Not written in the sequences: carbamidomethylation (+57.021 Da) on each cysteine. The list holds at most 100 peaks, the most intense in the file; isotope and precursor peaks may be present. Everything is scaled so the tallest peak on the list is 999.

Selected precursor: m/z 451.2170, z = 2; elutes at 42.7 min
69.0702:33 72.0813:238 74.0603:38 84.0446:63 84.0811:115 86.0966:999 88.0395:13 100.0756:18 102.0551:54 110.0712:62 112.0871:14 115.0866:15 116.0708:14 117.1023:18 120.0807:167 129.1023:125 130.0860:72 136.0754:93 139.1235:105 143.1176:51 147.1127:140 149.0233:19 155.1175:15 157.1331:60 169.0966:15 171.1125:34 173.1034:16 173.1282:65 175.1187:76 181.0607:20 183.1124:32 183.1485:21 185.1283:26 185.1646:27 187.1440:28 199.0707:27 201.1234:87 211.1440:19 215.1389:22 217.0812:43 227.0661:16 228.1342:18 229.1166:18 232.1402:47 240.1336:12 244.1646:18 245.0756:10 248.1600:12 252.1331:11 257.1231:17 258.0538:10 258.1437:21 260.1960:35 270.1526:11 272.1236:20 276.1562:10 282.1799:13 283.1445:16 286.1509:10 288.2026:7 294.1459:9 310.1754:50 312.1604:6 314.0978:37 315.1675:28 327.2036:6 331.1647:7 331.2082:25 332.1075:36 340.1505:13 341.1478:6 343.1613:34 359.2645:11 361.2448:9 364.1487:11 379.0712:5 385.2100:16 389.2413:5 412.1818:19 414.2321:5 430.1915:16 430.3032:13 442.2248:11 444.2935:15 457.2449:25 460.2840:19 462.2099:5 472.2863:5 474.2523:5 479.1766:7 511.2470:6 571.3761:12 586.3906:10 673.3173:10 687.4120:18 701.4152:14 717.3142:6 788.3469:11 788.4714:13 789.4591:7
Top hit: IDSEFYK (firm)
Mods: none
Calculated mass: 900.4229 Da
Matched intensity: 55%
Bond coverage: 5 of 6
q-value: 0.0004
Source protein: Nucleosome assembly protein (A0A5K4F8R8)
Position in protein: 60-66
Precursor neutral mass: 900.419 Da
Fragment assignments: 84.0446 is imm E-H2O, 84.0811 is imm K-NH3, 86.0966 is imm L/I, 88.0395 is imm D, 102.0551 is imm E, 120.0807 is imm F, 129.1023 is y1-H2O, 130.0860 is y1-NH3, 136.0754 is imm Y, 147.1127 is y1, 199.0707 is SE-H2O internal, 201.1234 is a2, 217.0812 is SE internal, 229.1166 is b2, 310.1754 is y2, 314.0978 is DSE-H2O internal, 332.1075 is DSE internal, 364.1487 is SEF internal, 457.2449 is y3, 479.1766 is DSEF internal, 673.3173 is y5, 788.3469 is y6

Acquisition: The specimen is from Schistosoma mansoni. The sample: material: male head; time: adult, 45 days after mouse infection; sex: male. Digestion protease: trypsin.